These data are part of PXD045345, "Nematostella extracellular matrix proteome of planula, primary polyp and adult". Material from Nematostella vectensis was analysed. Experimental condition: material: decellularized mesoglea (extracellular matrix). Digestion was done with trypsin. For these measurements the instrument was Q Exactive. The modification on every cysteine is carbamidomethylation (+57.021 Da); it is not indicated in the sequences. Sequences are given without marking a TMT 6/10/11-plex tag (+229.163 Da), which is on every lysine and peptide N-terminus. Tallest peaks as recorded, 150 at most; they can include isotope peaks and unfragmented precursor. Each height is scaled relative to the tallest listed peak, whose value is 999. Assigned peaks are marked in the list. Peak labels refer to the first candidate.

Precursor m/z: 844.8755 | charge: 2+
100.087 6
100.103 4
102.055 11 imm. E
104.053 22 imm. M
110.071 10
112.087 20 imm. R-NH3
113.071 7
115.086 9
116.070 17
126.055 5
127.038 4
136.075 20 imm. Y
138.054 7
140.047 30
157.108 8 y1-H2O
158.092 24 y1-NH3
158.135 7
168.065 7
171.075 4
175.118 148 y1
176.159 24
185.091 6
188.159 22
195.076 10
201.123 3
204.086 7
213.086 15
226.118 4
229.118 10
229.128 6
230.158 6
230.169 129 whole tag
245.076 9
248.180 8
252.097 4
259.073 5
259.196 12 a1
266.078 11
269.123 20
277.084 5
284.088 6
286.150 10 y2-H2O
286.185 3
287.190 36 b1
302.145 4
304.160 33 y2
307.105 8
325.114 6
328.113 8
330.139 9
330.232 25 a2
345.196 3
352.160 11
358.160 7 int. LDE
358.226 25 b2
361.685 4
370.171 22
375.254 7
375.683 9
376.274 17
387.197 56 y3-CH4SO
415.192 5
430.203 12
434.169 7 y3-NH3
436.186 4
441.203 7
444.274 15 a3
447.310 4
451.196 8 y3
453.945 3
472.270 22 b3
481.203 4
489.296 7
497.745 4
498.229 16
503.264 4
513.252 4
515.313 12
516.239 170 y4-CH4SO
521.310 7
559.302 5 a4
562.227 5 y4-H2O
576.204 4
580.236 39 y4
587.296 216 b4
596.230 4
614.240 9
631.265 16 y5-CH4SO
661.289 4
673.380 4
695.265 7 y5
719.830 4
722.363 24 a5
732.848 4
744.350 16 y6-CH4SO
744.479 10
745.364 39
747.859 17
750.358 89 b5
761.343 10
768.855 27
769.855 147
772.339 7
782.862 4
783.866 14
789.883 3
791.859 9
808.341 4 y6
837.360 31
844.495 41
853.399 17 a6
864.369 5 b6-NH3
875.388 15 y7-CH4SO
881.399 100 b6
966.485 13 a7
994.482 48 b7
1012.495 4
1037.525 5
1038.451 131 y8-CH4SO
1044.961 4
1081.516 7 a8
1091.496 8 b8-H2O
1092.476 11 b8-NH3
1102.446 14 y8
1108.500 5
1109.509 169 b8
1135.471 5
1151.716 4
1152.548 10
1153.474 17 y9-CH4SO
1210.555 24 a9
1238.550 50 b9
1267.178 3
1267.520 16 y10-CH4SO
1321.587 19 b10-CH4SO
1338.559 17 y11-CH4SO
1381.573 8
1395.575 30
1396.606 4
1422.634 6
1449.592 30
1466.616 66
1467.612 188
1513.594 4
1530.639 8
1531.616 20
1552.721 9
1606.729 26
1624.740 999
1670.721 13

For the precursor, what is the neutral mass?
The m/z less the proton mass (1.00728), all multiplied by 2, is 1687.736 Da.

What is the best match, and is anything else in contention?
GANDYMLDEM[+15.9949]ER, confident, 99%

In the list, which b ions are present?
b1, b2, b3, b4, b5, b6, b7, b8 and b9.

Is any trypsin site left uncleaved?
No missed cleavages.

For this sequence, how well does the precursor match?
Error in ppm: -1.2 (calculated m/z 844.8765).